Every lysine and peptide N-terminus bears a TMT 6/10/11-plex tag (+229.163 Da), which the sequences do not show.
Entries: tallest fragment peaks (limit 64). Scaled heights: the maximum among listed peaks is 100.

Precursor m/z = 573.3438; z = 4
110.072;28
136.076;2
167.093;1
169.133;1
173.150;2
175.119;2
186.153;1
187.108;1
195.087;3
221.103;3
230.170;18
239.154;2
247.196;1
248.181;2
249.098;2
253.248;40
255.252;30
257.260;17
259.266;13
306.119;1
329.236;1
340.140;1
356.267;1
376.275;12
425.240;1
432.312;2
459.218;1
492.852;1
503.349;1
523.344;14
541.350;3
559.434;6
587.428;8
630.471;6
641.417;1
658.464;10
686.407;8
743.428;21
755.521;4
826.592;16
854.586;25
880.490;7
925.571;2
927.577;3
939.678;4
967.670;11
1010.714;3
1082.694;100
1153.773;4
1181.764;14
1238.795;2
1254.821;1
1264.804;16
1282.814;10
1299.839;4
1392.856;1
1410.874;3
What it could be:
  KAPVIDVTQHGYFK, probability 99%
Modified residues: only the fixed ones | Formula: C99[13C]12H175N22[15N]3O26 | Mass error: +0.3 ppm | Cleavages seen: 13 of 13 | Neutral mass: 2289.346 Da | Residues the ladder does not order: none
Interpreted peaks:
ion	m/z
y1	376.275
y2	523.344
y3	686.407
y4	743.428
y5	880.490
b1	587.428
b2	658.464
b3	755.521
b4	854.586
b5	967.670
b6	1082.694
b7	1181.764
b8	1282.814
b9	1410.874
b8-18	1264.804
b9-18	1392.856
a1	559.434
a2	630.471
a4	826.592
a5	939.678
a7	1153.773
a8	1254.821
int. HG-28	167.093
int. HG	195.087
int. PVID	425.240
immonium H	110.072
immonium Y	136.076
intact tag	230.170

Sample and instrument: Derived from Lathyrus oleraceus subsp. oleraceus. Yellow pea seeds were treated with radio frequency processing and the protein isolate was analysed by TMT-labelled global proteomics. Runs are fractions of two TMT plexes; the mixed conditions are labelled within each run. Sample details: material: seed protein isolate. Digest: trypsin. MS used: Q Exactive.